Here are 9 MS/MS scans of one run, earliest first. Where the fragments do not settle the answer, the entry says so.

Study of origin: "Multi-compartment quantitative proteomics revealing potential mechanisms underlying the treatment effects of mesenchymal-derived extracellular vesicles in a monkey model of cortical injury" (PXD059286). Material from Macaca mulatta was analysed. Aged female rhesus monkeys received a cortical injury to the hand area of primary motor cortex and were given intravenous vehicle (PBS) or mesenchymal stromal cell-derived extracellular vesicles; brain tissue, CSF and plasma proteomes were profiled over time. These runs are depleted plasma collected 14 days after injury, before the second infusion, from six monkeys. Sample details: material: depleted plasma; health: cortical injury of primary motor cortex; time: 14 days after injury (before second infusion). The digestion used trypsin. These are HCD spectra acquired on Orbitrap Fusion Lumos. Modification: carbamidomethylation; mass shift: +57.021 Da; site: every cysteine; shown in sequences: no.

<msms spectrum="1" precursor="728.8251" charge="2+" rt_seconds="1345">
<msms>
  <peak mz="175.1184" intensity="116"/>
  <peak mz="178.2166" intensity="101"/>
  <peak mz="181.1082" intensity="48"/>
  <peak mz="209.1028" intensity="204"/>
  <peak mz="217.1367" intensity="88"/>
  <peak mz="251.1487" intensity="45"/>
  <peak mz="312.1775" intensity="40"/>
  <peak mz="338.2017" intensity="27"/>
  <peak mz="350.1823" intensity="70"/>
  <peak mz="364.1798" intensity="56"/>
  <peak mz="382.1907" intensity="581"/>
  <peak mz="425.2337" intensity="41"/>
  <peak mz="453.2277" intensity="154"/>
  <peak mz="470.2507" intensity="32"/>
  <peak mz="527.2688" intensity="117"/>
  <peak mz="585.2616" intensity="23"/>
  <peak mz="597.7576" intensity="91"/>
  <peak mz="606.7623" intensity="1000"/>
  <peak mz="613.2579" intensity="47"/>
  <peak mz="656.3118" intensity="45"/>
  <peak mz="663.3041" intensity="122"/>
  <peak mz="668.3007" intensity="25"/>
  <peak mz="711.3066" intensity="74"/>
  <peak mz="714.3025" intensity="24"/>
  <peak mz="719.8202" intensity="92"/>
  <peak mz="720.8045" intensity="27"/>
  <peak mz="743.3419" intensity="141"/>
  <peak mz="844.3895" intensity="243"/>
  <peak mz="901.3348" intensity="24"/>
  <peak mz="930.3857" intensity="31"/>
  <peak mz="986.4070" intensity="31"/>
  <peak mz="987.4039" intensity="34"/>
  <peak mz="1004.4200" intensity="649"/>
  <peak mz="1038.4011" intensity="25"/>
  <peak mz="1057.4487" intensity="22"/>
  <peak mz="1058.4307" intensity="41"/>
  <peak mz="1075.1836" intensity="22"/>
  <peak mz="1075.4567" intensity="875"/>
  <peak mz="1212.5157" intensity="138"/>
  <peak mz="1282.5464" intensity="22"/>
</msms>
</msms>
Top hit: MLHACTSEGSAHR
P(correct): 99%
Not ruled out: none
Annotation: 606.7623: y11 2+ | 1075.4567: y10 | 1004.4200: y9 | 382.1907: b3 | 844.3895: y8 | 209.1028: internal HA | 453.2277: b4 | 743.3419: y7 | 1212.5157: y11 | 663.3041: y12 2+ | 527.2688: y5 | 175.1184: y1 | 719.8202: precursor-H2O 2+ | 597.7576: y11-H2O 2+ | 217.1367: a2 | 364.1798: b3-H2O | 181.1082: internal HA-CO | 613.2579: b5 | 656.3118: y6 | 251.1487: internal LH | 425.2337: a4 | 1058.4307: y10-NH3 | 312.1775: y2 | 987.4039: b9 | 470.2507: y4 | 930.3857: b8 | 986.4070: y9-H2O | 714.3025: b6 | 585.2616: a5 | 1057.4487: y10-H2O

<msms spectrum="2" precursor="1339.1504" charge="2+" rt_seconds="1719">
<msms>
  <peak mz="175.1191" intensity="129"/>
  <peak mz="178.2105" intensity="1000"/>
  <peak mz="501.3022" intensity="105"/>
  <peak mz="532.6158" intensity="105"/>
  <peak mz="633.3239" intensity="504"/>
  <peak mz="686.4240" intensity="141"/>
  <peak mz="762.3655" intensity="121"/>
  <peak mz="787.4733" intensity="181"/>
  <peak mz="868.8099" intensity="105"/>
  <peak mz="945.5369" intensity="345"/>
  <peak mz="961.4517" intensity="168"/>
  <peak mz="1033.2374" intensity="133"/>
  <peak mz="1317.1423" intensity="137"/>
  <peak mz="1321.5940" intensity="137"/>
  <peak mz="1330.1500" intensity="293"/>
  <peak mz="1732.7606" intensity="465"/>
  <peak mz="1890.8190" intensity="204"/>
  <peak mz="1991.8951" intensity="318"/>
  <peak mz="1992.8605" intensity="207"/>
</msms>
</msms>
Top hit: GKKATTVTGTPCQEWAAQEPHSHR
P(correct): 90%
Not ruled out: none
Annotation: 633.3239: y5 | 1732.7606: y14 | 945.5369: b10 | 1991.8951: y17 | 1330.1500: precursor-H2O 2+ | 1890.8190: y16 | 787.4733: b8 | 961.4517: y8 | 686.4240: b7 | 175.1191: y1 | 762.3655: y6

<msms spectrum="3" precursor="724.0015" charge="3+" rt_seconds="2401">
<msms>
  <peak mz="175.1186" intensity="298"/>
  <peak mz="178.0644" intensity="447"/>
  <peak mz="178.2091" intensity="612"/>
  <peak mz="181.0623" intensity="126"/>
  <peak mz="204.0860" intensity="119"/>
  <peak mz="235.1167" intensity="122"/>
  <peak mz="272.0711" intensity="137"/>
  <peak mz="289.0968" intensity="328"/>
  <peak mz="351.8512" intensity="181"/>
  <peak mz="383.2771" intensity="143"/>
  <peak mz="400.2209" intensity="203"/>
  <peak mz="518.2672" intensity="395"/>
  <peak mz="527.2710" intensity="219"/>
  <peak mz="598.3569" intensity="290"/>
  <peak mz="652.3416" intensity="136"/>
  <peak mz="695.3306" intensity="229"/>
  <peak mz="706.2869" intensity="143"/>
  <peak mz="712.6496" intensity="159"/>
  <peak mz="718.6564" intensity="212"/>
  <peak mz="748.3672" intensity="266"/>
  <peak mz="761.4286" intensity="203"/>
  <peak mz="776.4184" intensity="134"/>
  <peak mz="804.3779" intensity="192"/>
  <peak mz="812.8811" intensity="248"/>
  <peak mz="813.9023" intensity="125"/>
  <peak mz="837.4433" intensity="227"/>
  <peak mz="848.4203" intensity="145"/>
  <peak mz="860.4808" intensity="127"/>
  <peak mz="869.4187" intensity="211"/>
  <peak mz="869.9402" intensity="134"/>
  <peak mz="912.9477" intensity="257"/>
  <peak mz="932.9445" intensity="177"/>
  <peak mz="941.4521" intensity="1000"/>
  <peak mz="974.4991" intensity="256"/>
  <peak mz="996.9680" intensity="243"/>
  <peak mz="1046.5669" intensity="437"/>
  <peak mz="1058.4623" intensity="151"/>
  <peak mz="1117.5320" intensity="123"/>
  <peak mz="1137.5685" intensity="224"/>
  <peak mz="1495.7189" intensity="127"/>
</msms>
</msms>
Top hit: CQGSLETQEYHLYREEK
P(correct): 99%
Not ruled out: none
Annotation: 941.4521: y15 2+ | 289.0968: b2 | 748.3672: y11 2+ | 912.9477: y14 2+ | 974.4991: y7 | 812.8811: y12 2+ | 996.9680: y16-NH3 2+ | 837.4433: y6 | 1137.5685: y8 | 869.4187: y13 2+ | 804.3779: y12-NH3 2+ | 932.9445: y15-NH3 2+ | 272.0711: b2-NH3 | 1495.7189: y11

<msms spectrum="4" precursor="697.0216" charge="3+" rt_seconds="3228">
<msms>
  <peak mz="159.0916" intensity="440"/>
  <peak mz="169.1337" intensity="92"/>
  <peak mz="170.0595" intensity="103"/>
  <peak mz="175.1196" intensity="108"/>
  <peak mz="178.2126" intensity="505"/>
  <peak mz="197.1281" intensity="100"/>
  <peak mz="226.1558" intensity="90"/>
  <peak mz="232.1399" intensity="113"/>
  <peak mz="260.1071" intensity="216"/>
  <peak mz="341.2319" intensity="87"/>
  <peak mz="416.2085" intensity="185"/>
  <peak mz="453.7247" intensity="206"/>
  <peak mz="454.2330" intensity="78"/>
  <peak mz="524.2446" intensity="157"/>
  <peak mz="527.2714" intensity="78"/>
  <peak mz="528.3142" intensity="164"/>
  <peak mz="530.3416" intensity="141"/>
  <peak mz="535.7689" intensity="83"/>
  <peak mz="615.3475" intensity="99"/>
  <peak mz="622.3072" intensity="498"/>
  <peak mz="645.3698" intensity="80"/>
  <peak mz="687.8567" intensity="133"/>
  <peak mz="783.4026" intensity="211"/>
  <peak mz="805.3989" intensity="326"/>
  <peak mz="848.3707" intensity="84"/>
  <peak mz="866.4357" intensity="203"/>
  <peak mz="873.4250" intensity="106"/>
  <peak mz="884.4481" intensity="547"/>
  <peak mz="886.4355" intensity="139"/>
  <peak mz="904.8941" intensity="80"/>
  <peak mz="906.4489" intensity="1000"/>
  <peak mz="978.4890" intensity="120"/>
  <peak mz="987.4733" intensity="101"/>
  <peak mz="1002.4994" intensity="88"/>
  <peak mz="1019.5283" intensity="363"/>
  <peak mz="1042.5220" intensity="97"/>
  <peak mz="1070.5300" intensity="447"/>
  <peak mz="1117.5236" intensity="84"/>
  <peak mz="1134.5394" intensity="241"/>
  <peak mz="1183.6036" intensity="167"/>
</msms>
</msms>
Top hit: LARPSEETWITCDNKIR
P(correct): 99%
Not ruled out: none
Annotation: 906.4489: y7 | 884.4481: b8 | 1070.5300: b9 | 159.0916: imm(W) | 1019.5283: y8 | 805.3989: y6 | 783.4026: b7 | 453.7247: y7 2+ | 866.4357: b8-H2O | 1183.6036: b10 | 530.3416: y4 | 175.1196: y1 | 1002.4994: y8-NH3 | 341.2319: b3 | 535.7689: b9 2+ | 645.3698: y5

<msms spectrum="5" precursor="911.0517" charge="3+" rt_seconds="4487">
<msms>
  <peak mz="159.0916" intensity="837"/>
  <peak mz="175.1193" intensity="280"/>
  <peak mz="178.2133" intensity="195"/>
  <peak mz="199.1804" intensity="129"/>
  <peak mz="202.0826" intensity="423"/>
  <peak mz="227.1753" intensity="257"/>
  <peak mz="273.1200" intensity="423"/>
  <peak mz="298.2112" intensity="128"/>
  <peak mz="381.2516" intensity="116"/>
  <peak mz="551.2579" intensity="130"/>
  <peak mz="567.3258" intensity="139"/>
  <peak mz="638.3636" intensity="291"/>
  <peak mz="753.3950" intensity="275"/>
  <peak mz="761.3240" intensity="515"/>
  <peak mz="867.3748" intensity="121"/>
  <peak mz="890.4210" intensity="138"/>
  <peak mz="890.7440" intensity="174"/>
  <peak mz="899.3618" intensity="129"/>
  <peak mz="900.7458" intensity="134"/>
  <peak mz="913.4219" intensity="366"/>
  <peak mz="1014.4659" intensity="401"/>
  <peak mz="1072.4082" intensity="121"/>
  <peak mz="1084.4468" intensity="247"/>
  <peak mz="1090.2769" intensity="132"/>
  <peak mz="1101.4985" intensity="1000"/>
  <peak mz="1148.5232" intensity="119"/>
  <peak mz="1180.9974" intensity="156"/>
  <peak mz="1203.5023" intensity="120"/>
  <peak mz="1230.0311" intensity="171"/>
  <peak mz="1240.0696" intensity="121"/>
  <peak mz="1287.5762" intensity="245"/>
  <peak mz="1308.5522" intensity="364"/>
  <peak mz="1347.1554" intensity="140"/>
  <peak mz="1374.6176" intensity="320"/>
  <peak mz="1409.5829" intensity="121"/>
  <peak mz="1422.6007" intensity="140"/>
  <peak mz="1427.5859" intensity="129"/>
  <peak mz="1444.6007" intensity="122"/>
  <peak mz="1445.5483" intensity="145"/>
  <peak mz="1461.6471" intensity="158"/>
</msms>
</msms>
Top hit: SNAVDGHWGCWSSWSTCDATYKR
P(correct): 99%
Not ruled out: none
Annotation: 1101.4985: y9 | 159.0916: imm(W) | 202.0826: b2 | 273.1200: b3 | 1014.4659: y8 | 913.4219: y7 | 1374.6176: y11 | 638.3636: y5 | 175.1193: y1 | 753.3950: y6 | 1287.5762: y10 | 1230.0311: y20 2+ | 1461.6471: y12 | 567.3258: y4 | 551.2579: y9 2+ | 1444.6007: y12-NH3 | 867.3748: b8

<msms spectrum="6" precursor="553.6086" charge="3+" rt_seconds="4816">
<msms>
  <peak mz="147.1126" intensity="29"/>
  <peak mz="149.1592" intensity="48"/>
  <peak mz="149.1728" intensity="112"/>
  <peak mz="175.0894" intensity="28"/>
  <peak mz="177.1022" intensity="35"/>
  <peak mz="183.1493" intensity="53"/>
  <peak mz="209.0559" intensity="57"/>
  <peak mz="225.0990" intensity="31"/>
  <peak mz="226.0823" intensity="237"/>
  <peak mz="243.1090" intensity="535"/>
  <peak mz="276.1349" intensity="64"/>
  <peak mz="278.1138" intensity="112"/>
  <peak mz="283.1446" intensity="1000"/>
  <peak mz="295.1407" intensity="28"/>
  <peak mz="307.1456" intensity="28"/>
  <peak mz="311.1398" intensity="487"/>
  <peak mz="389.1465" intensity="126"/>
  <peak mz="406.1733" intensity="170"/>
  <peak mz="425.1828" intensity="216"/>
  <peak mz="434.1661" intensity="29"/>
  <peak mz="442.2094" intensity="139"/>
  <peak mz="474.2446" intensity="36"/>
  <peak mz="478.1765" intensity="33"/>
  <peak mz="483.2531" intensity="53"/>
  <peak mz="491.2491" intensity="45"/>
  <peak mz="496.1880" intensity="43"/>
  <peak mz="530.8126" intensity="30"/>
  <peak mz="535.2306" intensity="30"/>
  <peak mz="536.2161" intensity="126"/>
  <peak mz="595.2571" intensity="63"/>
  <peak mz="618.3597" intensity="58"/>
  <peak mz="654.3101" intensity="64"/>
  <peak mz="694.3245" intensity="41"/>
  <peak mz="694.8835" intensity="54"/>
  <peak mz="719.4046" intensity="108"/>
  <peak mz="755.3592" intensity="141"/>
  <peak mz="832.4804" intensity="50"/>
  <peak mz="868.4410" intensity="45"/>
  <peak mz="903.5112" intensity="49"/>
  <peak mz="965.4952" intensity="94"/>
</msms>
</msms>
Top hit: CYTAVVPLTYGGETK
P(correct): 90%
Not ruled out: none
Annotation: 755.3592: y7 | 965.4952: y9 | 654.3101: y6 | 595.2571: b5 | 483.2531: y9 2+ | 868.4410: y8 | 491.2491: y5 | 496.1880: b4 | 694.3245: b6 | 474.2446: y9-H2O 2+ | 478.1765: b4-H2O | 147.1126: y1

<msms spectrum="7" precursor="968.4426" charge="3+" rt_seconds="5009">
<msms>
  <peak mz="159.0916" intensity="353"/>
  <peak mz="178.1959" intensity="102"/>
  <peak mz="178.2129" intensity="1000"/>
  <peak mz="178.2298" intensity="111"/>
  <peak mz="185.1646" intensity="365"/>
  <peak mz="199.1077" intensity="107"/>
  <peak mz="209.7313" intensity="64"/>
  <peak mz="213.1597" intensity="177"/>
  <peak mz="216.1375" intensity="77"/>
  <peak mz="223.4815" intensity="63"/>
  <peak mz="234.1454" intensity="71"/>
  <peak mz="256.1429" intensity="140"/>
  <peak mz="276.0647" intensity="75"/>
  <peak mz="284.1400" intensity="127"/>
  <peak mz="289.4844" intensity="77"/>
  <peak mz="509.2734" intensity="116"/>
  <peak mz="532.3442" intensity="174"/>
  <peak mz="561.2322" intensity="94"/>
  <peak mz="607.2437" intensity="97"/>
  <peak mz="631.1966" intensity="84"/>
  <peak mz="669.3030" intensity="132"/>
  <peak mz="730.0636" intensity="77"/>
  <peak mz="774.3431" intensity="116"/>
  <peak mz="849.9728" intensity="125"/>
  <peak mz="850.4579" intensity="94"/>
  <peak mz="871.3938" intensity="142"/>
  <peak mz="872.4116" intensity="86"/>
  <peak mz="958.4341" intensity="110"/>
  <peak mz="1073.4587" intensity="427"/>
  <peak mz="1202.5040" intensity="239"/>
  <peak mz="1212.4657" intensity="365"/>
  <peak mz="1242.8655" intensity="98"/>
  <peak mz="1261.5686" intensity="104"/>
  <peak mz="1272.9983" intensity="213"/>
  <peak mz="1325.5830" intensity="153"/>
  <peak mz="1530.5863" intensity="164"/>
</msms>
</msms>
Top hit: VLEPTLKSLGECCDVEDSTTCFNTK
P(correct): 90%
Not ruled out: none
Annotation: 1073.4587: y9 | 185.1646: a2 | 1202.5040: y10 | 213.1597: b2 | 871.3938: y7 | 669.3030: y5 | 509.2734: y4 | 958.4341: y8

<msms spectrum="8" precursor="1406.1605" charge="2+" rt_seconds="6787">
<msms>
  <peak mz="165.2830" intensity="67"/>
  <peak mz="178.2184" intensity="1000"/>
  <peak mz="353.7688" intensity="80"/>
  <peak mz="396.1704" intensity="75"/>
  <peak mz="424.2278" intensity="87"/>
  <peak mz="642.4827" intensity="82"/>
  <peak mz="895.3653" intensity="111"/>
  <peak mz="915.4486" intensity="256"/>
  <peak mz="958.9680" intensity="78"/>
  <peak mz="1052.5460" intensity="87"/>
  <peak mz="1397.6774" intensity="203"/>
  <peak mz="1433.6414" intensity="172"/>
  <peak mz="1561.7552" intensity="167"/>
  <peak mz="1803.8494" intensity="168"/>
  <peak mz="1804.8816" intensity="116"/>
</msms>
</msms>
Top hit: VAEYMDWILEKTQSSDGNARMQAPA
P(correct): 60%
Not ruled out: none
Annotation: 915.4486: y9 | 1433.6414: y14 | 1803.8494: y17 | 1561.7552: y15 | 895.3653: b7 | 958.9680: y18 2+

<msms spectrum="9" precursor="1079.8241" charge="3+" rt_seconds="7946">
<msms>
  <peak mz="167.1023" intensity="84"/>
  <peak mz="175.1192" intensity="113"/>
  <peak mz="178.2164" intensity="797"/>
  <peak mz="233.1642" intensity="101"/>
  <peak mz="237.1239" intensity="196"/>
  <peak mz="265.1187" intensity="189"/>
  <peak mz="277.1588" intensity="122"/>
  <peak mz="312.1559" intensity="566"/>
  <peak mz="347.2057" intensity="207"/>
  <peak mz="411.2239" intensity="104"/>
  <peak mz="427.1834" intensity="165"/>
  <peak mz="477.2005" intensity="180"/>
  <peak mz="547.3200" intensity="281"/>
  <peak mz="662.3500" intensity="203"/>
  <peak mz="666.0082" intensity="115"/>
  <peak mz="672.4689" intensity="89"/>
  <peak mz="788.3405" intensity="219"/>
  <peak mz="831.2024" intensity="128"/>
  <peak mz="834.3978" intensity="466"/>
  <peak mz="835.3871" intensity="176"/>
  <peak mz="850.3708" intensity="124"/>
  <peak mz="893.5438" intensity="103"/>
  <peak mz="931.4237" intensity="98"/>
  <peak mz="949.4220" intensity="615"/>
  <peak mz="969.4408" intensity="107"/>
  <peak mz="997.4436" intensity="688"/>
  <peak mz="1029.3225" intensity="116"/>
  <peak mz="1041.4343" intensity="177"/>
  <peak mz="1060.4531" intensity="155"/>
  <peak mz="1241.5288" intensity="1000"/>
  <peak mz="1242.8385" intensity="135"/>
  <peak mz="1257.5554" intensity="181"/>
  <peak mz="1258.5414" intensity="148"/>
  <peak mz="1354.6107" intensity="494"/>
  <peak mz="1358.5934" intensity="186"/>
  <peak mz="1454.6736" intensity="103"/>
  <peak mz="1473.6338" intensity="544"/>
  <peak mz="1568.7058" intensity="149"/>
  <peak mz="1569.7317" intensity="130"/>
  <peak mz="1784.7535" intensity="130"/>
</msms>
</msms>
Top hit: TYIYDHGFPYTDPVDVLYEDGDDTVATR
P(correct): 99%
Not ruled out: none
Annotation: 1241.5288: y11 | 997.4436: b8 | 949.4220: y9 | 312.1559: internal DPV | 1473.6338: b12 | 1354.6107: y12 | 834.3978: y8 | 547.3200: y5 | 347.2057: y3 | 662.3500: y6 | 237.1239: a2 | 265.1187: b2 | 1358.5934: b11 | 1257.5554: b10 | 477.2005: internal PYTD | 835.3871: b14 2+ | 427.1834: internal DPVD | 1060.4531: y10-H2O | 1568.7058: y14 | 850.3708: b7 | 175.1192: y1 | 969.4408: a8 | 411.2239: internal PVDV